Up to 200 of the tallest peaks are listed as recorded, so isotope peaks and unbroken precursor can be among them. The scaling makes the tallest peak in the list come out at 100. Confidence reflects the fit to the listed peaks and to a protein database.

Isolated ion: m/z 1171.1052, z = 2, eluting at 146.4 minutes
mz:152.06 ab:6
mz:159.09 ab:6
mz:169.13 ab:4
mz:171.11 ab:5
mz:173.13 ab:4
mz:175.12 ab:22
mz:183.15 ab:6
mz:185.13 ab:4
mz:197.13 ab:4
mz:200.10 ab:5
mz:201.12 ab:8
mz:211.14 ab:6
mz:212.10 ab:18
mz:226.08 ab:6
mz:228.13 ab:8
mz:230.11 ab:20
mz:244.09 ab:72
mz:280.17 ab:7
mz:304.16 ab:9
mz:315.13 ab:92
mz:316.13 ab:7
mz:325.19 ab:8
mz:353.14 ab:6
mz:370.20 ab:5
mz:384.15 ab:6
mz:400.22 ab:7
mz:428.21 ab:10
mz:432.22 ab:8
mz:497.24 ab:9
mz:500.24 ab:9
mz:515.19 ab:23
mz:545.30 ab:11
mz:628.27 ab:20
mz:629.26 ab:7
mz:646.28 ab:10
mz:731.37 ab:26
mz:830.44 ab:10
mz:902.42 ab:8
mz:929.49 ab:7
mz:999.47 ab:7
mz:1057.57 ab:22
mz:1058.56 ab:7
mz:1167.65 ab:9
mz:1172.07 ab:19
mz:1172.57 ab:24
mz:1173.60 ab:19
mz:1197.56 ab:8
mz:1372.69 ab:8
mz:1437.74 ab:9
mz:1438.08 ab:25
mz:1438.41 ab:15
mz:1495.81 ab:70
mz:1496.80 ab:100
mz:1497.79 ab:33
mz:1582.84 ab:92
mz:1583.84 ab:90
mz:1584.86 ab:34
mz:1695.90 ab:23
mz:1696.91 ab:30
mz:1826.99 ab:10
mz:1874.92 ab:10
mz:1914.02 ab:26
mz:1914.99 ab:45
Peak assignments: {"171.11": "internal LG", "173.13": "internal IS-CO", "175.12": "y1", "183.15": "internal PL-CO", "185.13": "internal AI", "200.10": "internal QA", "201.12": "internal IS", "211.14": "internal PL", "226.08": "b2-H2O", "228.13": "internal QV", "244.09": "b2", "304.16": "y2", "315.13": "b3", "316.13": "b3 M+1", "400.22": "a4", "428.21": "b4", "432.22": "y4", "497.24": "b5-H2O", "545.30": "y5", "628.27": "b6-H2O", "629.26": "b6-NH3", "646.28": "b6", "731.37": "y7", "830.44": "y8", "929.49": "y9", "1057.57": "y10", "1058.56": "y10 M+1", "1495.81": "y14", "1496.80": "y14 M+1", "1582.84": "y15", "1583.84": "y15 M+1", "1584.86": "y15 M+2", "1695.90": "y16", "1696.91": "y16 M+1", "1826.99": "y17", "1914.02": "y18"}
Sequence: DQAISMISPLIDQVVGELGAER
Confidence: confident
Chemical formula: C100H169N27O35S
Calculated mass: 2340.1995 Da
Mass error: -1.6 ppm
Cleavages seen: 15 of 21
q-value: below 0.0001
From protein: Transcriptional regulator, putative (SPO0068, Q5LWM5)
Species: Ruegeria pomeroyi
Order taken from the database: D1-Q2, P9-D12, G16-E17, G19-A20

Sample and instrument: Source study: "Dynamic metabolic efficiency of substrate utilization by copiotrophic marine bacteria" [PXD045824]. Species in the dataset: Alteromonas macleodii and Ruegeria pomeroyi DSS-3. Two copiotrophic marine bacteria, Ruegeria pomeroyi DSS-3 and Alteromonas macleodii MIT1002, were grown in batch culture on glucose, acetate, or both at equal carbon equivalents. Growth, uptake, respiration and gene and protein expression were followed through the growth cycle to understand determinants of bacterial growth and carbon use efficiency. Proteomes of biological triplicates were measured by label-free LC-MS/MS. Sample details: strain: DSS-3; material: cells; medium: glucose + acetate. Proteolysis was carried out with trypsin. Spectra from Orbitrap Fusion.